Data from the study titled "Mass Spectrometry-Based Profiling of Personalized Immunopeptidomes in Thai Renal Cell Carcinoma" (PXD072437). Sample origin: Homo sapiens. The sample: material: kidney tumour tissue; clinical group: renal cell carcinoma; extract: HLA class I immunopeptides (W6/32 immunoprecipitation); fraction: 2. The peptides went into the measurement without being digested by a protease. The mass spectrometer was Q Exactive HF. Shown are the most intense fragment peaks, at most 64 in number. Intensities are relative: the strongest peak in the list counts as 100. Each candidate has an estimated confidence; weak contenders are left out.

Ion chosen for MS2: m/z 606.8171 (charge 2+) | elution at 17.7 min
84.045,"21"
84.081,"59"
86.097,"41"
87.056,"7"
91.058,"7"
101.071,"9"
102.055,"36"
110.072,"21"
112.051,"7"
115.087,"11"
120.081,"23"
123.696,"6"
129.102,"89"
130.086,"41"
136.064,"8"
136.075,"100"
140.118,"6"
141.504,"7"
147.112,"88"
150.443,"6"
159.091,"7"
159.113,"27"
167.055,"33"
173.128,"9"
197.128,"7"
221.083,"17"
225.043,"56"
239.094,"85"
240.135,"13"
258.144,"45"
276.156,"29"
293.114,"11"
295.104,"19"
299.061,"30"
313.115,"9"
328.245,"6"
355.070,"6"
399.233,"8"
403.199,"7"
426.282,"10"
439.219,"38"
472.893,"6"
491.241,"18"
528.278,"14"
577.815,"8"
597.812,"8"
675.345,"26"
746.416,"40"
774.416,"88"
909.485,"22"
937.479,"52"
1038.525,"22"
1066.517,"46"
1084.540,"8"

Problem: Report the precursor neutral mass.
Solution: The calculation (m/z − 1.00728) × 2 returns 1211.620 Da.

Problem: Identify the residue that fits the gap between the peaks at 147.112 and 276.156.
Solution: Measured gap 129.044 versus residue mass 129.043: a match to glutamate (E).

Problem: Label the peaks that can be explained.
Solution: 147.112: y1 | 276.156: y2 | 439.219: y3 | 399.233: b3 | 528.278: b4 | 675.345: b5 | 774.416: b6 | 937.479: b7 | 1066.517: b8 | 129.102: y1-H2O | 130.086: y1-NH3 | 258.144: y2-H2O | 1038.525: y8-H2O | 746.416: a6 | 909.485: a7 | 597.812: precursor-H2O^2 | 293.114: YE internal | 84.045: imm E-H2O | 84.081: imm K-NH3 | 86.097: imm L/I | 102.055: imm E | 120.081: imm F | 136.075: imm Y

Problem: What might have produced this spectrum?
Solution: RIEEFVYEK
How sure: 99%

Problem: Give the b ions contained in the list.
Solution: b3, b4, b5, b6, b7 and b8.

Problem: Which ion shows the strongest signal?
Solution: The peak at m/z 136.075 is imm Y: the immonium ion of tyrosine.

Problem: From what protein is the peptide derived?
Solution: Endophilin-B1 (SH3GLB1, Q9Y371), residues 74 to 82.

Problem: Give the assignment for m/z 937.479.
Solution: Identity of m/z 937.479: b7 - the first 7 residues (RIEEFVY), charge 1+.